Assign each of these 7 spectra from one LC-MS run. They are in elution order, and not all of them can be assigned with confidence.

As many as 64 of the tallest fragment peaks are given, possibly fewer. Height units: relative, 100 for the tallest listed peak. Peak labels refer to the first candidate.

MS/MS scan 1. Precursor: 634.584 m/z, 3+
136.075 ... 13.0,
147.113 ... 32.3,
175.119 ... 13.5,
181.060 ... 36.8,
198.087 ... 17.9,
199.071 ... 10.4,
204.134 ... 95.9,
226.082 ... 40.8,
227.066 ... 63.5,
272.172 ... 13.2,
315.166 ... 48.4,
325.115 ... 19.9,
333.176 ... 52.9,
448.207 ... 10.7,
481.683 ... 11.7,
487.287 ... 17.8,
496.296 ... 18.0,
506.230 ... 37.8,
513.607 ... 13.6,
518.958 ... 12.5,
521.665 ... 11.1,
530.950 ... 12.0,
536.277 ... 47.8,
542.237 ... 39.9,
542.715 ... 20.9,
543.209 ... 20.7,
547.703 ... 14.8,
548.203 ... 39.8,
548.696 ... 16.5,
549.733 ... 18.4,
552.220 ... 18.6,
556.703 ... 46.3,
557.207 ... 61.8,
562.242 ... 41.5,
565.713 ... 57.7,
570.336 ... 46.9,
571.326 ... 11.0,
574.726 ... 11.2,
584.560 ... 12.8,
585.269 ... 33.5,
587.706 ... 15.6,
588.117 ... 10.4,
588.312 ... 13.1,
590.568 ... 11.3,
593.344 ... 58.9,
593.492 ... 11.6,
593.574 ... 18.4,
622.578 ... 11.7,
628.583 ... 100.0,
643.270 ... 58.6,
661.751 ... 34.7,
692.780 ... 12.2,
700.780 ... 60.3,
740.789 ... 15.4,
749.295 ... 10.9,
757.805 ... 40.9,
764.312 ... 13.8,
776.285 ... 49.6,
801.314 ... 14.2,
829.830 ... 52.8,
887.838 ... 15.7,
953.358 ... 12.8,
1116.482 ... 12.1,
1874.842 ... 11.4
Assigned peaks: 628.58 is parent-H2O(3+), 204.13 is y2, 227.07 is b2-NH3, 700.78 is y12(2+), 643.27 is y11(2+), 333.18 is y3, 829.83 is y15(2+), 776.29 is b14-H2O(2+), 315.17 is y3-H2O, 562.24 is y5, 757.81 is y13(2+), 226.08 is b2-H2O, 542.24 is y9(2+), 661.75 is b12-H2O(2+), 147.11 is y1, 801.31 is y14(2+), 764.31 is y7, 136.08 is Y immonium, 749.30 is y13-NH3(2+), 448.21 is y4
Peptide: QN(+0.98)GSNDSDRYSDNDEGK
Reliability: 75%
Runners-up: Q(+0.98)NGSNDSDRYSDNDEGK (confidence 15%)

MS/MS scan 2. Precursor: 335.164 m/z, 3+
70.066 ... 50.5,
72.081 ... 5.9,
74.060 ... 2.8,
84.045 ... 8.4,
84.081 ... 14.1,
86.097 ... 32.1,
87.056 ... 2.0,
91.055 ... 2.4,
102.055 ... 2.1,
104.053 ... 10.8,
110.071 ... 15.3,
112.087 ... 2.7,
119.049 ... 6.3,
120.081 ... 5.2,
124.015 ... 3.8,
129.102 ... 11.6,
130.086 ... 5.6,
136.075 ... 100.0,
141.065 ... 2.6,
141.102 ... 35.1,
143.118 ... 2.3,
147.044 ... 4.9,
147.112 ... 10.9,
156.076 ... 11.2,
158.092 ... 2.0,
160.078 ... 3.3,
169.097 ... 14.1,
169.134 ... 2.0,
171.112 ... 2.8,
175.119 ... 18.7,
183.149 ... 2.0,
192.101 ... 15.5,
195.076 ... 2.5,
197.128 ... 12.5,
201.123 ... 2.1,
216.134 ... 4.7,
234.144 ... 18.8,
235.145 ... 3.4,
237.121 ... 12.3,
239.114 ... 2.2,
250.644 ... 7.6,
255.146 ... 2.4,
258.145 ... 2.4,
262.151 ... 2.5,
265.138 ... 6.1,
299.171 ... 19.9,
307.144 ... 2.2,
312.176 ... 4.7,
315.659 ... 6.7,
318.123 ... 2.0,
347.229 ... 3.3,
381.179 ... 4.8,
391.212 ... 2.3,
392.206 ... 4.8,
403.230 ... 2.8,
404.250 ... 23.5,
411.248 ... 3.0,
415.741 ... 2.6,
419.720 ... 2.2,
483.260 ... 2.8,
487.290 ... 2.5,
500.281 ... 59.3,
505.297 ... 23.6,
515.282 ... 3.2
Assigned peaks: 86.10 is L/I immonium, 110.07 is H immonium, 156.08 is y1, 104.05 is M immonium, 84.05 is E-H2O immonium, 315.66 is y5(2+), 265.14 is y4(2+), 72.08 is V immonium, 381.18 is y6(2+), 392.21 is y3, 74.06 is T immonium, 255.15 is y2, 102.06 is a1
Peptide: ELMTHHVH
Reliability: 85%
Share of listed intensity explained: 17%; Cleavages seen: 6 of 7

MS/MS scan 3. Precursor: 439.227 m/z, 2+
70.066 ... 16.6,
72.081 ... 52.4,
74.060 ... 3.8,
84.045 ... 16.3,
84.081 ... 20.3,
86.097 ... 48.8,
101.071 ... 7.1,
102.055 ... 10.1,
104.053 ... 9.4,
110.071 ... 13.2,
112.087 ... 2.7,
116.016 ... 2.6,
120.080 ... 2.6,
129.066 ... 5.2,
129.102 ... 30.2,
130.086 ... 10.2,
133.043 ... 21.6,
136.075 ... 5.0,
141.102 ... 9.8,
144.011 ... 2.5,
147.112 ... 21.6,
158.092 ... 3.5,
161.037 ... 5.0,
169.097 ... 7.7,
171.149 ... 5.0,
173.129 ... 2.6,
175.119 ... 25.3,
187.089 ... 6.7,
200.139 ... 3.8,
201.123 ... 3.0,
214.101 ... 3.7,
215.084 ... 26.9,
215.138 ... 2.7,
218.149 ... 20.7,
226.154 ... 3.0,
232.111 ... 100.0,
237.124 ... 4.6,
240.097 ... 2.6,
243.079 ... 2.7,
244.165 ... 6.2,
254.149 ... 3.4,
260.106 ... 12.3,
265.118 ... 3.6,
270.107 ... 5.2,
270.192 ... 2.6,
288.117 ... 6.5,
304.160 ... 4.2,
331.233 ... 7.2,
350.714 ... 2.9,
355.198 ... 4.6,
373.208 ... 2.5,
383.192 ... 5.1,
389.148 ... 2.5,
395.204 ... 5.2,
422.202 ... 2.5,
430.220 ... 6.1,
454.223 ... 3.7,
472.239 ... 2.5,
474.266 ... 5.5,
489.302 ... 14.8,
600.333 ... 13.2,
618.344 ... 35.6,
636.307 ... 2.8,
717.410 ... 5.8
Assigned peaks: 232.11 is a2, 72.08 is V immonium, 86.10 is L/I immonium, 618.34 is y6, 129.10 is y1-H2O, 133.04 is a1, 147.11 is y1, 218.15 is y2, 84.08 is K-NH3 immonium, 84.05 is E-H2O immonium, 489.30 is y5, 600.33 is y6-H2O, 260.11 is b2, 130.09 is y1-NH3, 102.06 is E immonium, 331.23 is y3, 288.12 is int(EGT), 430.22 is parent-H2O(2+), 717.41 is y7, 270.11 is int(EGT-H2O), 200.14 is y2-H2O, 74.06 is T immonium, 201.12 is y2-NH3, 215.14 is int(TL), 389.15 is b3
Peptide: C(+57.02)VEGTLAK
Reliability: 99%
Share of listed intensity explained: 67%; Cleavages seen: 6 of 7

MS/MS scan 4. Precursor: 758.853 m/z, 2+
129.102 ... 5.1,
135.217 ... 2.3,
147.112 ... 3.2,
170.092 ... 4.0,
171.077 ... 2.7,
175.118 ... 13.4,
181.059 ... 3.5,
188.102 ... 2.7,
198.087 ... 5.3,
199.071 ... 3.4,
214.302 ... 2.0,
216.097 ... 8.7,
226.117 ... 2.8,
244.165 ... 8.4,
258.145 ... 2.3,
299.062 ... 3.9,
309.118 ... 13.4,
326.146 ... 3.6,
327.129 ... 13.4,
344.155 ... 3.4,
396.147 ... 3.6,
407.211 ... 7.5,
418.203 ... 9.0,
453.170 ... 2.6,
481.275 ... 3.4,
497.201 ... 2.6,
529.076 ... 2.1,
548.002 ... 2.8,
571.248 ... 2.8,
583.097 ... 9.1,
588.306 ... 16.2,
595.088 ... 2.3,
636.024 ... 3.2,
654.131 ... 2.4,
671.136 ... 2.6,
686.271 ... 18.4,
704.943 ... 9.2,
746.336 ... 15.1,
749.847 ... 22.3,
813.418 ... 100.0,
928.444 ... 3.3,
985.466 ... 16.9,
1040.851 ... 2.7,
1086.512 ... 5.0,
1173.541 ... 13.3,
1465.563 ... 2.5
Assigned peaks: 813.42 is y7, 749.85 is parent-H2O(2+), 686.27 is b7-H2O, 985.47 is y9, 588.31 is y5, 327.13 is b3-NH3, 175.12 is y1, 1173.54 is y11, 418.20 is y3, 216.10 is b2, 407.21 is y7(2+), 198.09 is b2-H2O, 1086.51 is y10, 326.15 is b3-H2O, 199.07 is b2-NH3, 344.16 is b3, 928.44 is y8, 571.25 is b6-H2O, 226.12 is int(PQ), 188.10 is a2
Peptide: QSQSTGDPQGLQDR
Reliability: 99%
Share of listed intensity explained: 70%; Cleavages seen: 9 of 13

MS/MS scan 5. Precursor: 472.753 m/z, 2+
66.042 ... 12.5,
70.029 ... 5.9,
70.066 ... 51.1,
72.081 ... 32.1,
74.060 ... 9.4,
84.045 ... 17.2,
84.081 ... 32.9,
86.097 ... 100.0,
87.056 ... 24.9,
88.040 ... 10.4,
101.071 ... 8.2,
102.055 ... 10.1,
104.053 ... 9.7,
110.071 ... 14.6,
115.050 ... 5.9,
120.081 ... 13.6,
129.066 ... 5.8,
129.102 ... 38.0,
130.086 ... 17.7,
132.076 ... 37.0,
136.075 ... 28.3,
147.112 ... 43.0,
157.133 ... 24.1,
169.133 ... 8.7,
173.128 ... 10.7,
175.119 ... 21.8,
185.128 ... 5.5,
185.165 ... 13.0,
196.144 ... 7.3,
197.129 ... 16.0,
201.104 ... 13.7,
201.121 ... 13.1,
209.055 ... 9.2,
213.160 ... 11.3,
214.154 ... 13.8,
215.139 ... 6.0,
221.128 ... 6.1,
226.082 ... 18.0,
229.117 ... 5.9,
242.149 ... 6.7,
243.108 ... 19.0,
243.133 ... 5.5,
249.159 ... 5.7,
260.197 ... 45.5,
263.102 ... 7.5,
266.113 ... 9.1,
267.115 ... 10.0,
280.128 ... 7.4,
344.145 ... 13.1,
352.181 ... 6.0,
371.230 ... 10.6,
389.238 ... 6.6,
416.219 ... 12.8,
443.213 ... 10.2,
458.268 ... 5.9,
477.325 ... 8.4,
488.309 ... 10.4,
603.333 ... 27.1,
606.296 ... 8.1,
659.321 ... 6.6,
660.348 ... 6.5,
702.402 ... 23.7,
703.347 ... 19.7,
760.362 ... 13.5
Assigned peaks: 86.10 is L/I immonium, 260.20 is y2, 147.11 is y1, 129.10 is y1-H2O, 84.08 is K-NH3 immonium, 72.08 is V immonium, 603.33 is y5, 87.06 is a1, 702.40 is y6, 243.11 is b2, 226.08 is b2-NH3, 130.09 is y1-NH3, 84.05 is E-H2O immonium, 344.15 is int(DVE), 371.23 is y3-H2O, 488.31 is y4, 88.04 is D immonium, 443.21 is int(VDVE), 102.06 is E immonium, 101.07 is Q immonium, 389.24 is y3
Peptide: NQVDVEIK
Reliability: 90%
Share of listed intensity explained: 50%; Cleavages seen: 6 of 7

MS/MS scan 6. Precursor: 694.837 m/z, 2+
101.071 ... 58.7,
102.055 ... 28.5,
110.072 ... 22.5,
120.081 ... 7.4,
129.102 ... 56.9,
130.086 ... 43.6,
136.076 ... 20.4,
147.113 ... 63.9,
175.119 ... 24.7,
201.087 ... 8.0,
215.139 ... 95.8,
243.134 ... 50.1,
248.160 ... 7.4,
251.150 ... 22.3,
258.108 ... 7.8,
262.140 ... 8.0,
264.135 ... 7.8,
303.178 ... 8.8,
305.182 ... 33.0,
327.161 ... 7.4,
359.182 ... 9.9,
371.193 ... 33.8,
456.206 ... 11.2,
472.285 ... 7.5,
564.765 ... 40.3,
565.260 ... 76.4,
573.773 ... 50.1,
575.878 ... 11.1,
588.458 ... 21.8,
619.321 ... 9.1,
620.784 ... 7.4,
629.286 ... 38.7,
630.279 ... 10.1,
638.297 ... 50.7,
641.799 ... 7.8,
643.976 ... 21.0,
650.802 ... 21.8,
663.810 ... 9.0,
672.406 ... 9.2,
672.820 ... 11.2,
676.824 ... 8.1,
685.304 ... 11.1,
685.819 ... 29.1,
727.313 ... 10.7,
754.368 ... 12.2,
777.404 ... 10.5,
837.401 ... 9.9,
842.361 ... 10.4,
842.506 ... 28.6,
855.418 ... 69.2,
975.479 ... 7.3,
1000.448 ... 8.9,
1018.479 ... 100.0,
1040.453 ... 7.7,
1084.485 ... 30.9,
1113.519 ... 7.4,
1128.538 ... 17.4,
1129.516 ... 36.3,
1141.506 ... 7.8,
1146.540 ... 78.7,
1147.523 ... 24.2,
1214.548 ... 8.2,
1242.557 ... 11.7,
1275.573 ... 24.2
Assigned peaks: 1018.48 is y9, 215.14 is a2, 1146.54 is y10, 565.26 is y10-NH3(2+), 855.42 is y8, 147.11 is y1, 101.07 is Q immonium, 129.10 is y1-H2O, 638.30 is y11(2+), 573.77 is y10(2+), 243.13 is b2, 130.09 is y1-NH3, 564.77 is y10-H2O(2+), 629.29 is y11-H2O(2+), 1129.52 is y10-NH3, 371.19 is b3, 305.18 is y3, 1084.49 is b9, 102.06 is E immonium, 1275.57 is y11, 136.08 is Y immonium, 1128.54 is y10-H2O, 754.37 is y7, 1242.56 is b11, 456.21 is y4, 837.40 is y8-H2O, 1141.51 is b10, 258.11 is int(EQ), 248.16 is y2, 1113.52 is a10
Peptide: LEQYTNAIEGTK and a sodium ion in place of a proton (+21.982 Da), position not fixed by the fragments
Reliability: 90%

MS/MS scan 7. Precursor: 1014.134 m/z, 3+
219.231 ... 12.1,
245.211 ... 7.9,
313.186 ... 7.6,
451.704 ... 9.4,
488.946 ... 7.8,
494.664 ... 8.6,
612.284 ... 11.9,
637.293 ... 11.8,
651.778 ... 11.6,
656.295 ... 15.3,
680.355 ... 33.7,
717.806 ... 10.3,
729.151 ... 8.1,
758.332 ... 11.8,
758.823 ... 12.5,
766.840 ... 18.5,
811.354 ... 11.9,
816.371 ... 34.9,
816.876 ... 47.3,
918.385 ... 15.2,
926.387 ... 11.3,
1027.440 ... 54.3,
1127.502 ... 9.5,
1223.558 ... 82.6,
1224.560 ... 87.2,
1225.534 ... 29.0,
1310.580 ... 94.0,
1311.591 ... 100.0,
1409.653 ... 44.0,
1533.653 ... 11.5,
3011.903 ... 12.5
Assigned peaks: 1311.59 is y13 isotope, 1310.58 is y13, 1224.56 is y12 isotope, 1223.56 is y12, 1027.44 is y10, 816.88 is b16(2+) isotope, 1409.65 is y14, 816.37 is b16(2+), 766.84 is b15(2+), 811.35 is y8, 612.28 is y12(2+), 758.33 is b15-NH3(2+), 637.29 is y6, 651.78 is b13-NH3(2+), 926.39 is y9, 313.19 is int(VNV)
Peptide: VSSEEEKEGADTGVNVVSPVTDSSAASSC(+71.04)K
Reliability: 35%

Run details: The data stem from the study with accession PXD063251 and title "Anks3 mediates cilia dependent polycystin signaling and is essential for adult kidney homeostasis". The sample material stems from Mus musculus. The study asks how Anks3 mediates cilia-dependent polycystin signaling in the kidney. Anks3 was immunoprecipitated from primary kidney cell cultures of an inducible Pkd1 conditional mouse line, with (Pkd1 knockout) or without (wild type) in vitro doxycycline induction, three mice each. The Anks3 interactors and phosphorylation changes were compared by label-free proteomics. Peptides were generated by digestion with trypsin. The data come from Q Exactive Plus.